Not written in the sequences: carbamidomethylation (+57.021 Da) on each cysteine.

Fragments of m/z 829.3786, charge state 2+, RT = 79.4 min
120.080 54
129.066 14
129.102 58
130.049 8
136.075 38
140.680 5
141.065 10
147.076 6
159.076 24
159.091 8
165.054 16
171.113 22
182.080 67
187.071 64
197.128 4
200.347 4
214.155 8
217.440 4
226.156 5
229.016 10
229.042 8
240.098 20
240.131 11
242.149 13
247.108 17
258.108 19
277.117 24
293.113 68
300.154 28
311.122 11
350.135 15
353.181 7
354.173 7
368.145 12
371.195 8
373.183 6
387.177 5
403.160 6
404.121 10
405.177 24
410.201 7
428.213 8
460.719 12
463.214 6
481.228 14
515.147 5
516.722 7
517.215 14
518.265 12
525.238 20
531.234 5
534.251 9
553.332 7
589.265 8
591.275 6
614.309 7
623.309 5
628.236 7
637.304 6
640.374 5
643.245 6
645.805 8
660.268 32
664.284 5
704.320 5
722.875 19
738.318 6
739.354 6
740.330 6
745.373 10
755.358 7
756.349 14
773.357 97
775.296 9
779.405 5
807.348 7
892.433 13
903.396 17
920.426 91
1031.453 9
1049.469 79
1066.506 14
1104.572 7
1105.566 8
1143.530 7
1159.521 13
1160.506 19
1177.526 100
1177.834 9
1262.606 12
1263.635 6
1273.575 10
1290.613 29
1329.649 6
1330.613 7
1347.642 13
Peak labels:
m/z 182.08: y1 +Y
m/z 311.12: y2 +E
m/z 368.15: y3 +G
m/z 481.23: y4 +L
m/z 738.32: y6 +EQ
m/z 531.23: b4
m/z 660.27: b5 +E
m/z 773.36: b6 +L
m/z 387.18: b6^2+
m/z 920.43: b7 +F
m/z 460.72: b7^2+
m/z 1049.47: b8 +E
m/z 525.24: b8^2+
m/z 1177.53: b9 +Q
m/z 589.27: b9^2+
m/z 1290.61: b10 +L
m/z 645.81: b10^2+
m/z 1347.64: b11 +G
m/z 293.11: y2-H2O
m/z 350.14: y3-H2O
m/z 463.21: y4-H2O
m/z 591.28: y5-H2O
m/z 240.13: b2-NH3
m/z 354.17: b3-NH3
m/z 643.25: b5-NH3
m/z 755.36: b6-H2O
m/z 903.40: b7-NH3
m/z 1031.45: b8-H2O
m/z 516.72: b8-NH3^2+
m/z 1159.52: b9-H2O
m/z 1160.51: b9-NH3
m/z 1273.58: b10-NH3
m/z 637.30: b10-NH3^2+
m/z 1330.61: b11-NH3
m/z 892.43: a7
m/z 159.08: int. GE-CO
m/z 171.11: int. LG
m/z 187.07: int. GE
m/z 214.16: int. QL-CO
m/z 240.10: int. EQ-H2O
m/z 242.15: int. QL
m/z 258.11: int. EQ
m/z 277.12: int. FE
m/z 300.15: int. LGE
m/z 403.16: int. CEL
m/z 404.12: int. NCE
m/z 405.18: int. FEQ
m/z 428.21: int. EQLG
m/z 120.08: F immonium
m/z 136.08: Y immonium
Sequence: KQNCELFEQLGEY [0.99]
Modifications: only the fixed ones
Chemical formula: C72H108N18O25S
Theoretical neutral mass: 1656.7454 Da
Mass error: -1.6 ppm
Backbone bonds with an ion: 9 of 12
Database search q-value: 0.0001
Protein: Albumin (ALB, P02768)
Residues: 413-425
Organism: Homo sapiens
Neutral mass: 1656.743 Da
Residues whose order the peaks leave open: K1-C4

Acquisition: Taxon: Homo sapiens. Recorded for this sample: material: frontal cortex; clinical group: Alzheimer's disease. Digestion: Lys-N. The instrument in this experiment was Orbitrap Eclipse; ions were fragmented by HCD.